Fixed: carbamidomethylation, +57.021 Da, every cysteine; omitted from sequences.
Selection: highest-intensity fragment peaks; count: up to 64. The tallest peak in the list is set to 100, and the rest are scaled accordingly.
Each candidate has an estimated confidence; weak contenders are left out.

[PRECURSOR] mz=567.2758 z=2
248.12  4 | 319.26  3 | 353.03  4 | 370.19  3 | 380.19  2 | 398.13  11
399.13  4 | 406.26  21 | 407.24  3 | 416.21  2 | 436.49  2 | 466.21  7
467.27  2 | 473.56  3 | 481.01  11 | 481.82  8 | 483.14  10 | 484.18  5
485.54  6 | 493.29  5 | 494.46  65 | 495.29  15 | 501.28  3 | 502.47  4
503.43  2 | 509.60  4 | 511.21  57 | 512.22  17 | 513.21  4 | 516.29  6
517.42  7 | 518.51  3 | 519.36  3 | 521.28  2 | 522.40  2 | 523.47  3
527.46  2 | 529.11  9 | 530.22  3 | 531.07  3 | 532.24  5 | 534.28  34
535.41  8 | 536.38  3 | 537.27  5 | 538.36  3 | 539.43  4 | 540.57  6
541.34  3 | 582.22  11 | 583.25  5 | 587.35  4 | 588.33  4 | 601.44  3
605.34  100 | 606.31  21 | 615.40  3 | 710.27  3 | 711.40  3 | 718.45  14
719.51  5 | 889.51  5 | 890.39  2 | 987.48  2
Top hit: EDGNIAQSATK
Conf.: confident
PTMs: none | Elemental formula: C45H76N14O20 | Calculated mass: 1132.5360 Da | Intensity explained: 56% | Bonds covered: 7 of 10 | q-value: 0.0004 | Protein match: Uncharacterized protein (mhp493, Q600G2) | Location: 137-147 | Organism: Mesomycoplasma hyopneumoniae | Termini: one end was not made by the enzyme
Peaks accounted for:
y6	605.34
b5-H2O	511.21
y5	534.28
y6 isotope	606.31
y4	406.26
y7	718.45
b4-H2O	398.13
b6-H2O	582.22
b5	529.11
y5 isotope	535.41
y5-H2O	516.29
y9	889.51
y7 isotope	719.51
y6-H2O	587.35
y2	248.12
b5 isotope	530.22
b7-H2O	710.27
a5	501.28
y4 isotope	407.24
y3	319.26
y9 isotope	890.39
b4	416.21

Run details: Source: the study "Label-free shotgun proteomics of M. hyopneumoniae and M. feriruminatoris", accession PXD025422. The study covers Mesomycoplasma hyopneumoniae 232 and Mycoplasma feriruminatoris. Sample conditions: strain: 232; material: cells; medium: Hayflick medium without glucose with 0.5% sodium pyruvate; time: 48 h growth. Cleavage enzyme: trypsin. Which instrument and fragmentation? LTQ Orbitrap Velos and CID. Fragment masses are of low resolution, good to about 0.5 m/z.